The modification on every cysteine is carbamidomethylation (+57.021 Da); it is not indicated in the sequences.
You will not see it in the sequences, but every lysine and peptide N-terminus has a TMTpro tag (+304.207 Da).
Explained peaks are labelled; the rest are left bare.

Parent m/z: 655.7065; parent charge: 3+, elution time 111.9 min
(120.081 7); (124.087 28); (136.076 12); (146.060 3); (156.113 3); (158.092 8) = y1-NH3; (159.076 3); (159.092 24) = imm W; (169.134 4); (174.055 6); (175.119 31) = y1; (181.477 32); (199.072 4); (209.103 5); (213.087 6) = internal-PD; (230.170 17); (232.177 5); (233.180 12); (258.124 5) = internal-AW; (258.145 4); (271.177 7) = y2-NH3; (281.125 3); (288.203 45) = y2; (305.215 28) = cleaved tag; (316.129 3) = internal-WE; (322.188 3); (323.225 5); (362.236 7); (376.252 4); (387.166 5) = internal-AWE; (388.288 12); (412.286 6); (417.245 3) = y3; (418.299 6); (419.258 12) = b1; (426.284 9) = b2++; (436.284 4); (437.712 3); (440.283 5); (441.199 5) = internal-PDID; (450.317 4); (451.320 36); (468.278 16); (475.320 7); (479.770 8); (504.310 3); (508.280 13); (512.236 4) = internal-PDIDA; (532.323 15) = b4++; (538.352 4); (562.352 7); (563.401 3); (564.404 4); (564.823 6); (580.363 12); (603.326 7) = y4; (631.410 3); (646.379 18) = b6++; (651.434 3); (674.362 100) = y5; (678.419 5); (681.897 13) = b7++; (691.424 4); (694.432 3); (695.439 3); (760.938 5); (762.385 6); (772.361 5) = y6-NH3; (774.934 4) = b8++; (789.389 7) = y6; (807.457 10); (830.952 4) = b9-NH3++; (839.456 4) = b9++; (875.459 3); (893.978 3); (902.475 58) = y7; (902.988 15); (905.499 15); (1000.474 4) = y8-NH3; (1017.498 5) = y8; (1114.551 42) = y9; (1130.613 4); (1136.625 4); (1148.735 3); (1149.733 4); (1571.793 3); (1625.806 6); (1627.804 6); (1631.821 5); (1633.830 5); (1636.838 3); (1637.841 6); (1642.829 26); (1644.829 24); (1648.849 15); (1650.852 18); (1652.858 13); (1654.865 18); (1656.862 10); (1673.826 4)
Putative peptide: NKPDIDAWELR - 99%
Modified residues: only the fixed ones
Formula: C76[13C]14H143N19[15N]4O25
Calculated mass: 1964.0977 Da
Precursor error: +0.0 ppm
Cleavages seen: 10 of 10
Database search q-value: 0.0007
Measured neutral mass: 1964.098 Da
Peptide ends: one end was not made by the enzyme

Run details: Organisms in this study: Homo sapiens and Mus musculus. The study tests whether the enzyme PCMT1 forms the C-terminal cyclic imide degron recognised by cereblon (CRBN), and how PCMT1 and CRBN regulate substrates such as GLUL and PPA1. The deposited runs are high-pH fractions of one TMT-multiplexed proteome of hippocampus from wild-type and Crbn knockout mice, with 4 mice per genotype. Proteolysis was carried out with trypsin. Spectra were acquired by HCD fragmentation; the instrument was Orbitrap Eclipse.